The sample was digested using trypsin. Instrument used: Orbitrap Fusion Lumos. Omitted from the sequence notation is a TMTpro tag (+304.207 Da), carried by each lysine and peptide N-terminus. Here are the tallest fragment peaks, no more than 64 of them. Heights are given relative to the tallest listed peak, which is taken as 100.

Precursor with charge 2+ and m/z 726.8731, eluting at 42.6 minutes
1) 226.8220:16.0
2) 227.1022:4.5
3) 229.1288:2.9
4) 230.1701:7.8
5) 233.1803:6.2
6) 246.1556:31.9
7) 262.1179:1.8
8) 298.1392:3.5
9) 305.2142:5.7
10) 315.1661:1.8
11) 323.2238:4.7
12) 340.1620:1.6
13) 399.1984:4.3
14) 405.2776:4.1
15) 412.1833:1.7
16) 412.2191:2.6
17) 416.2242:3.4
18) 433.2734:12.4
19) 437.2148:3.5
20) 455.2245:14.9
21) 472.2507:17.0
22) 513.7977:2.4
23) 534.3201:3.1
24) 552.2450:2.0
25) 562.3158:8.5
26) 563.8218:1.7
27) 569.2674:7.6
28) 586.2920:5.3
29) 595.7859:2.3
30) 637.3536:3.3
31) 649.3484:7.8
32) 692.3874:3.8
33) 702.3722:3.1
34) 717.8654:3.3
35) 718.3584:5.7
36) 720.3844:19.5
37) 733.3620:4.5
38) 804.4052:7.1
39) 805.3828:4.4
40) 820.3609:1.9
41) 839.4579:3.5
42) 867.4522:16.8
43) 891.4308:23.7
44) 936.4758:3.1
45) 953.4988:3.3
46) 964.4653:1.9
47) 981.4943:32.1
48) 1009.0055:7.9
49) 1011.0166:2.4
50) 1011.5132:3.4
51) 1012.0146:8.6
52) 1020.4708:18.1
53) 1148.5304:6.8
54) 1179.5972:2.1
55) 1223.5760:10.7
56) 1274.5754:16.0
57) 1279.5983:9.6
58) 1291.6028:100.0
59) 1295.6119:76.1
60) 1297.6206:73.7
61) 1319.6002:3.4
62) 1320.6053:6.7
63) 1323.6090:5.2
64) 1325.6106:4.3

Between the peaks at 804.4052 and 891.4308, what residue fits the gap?
The gap is 87.0256, which matches serine (S), residue mass 87.0320.

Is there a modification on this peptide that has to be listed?
Modifications to report: none.

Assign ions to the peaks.
y2-17 at 229.1288, y2 at 246.1556, int PEA at 298.1392, intact tag at 305.2142, a1 at 405.2776, int NPEA at 412.1833, b1 at 433.2734, y8-18^2 at 437.2148, y4-17 at 455.2245, y4 at 472.2507, a2 at 534.3201, b2 at 562.3158, y5-17 at 569.2674, y5 at 586.2920, b3 at 649.3484, a4 at 692.3874, b4-18 at 702.3722, parent-18^2 at 717.8654, parent-17^2 at 718.3584, b4 at 720.3844, y6 at 733.3620, y7 at 804.4052, a5 at 839.4579, b5 at 867.4522, y8 at 891.4308, a6 at 953.4988, b6-17 at 964.4653, b6 at 981.4943, y9 at 1020.4708

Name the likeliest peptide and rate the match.
QESAFNPEAR
ID confidence: 99%
Other candidates: none found

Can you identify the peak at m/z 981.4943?
The identity of the m/z 981.4943 peak is b6: the first 6 residues (QESAFN), charge 1+.

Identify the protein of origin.
Soluble lytic murein transglycosylase (Bd1285, Q6MNH0), residues 607 to 616.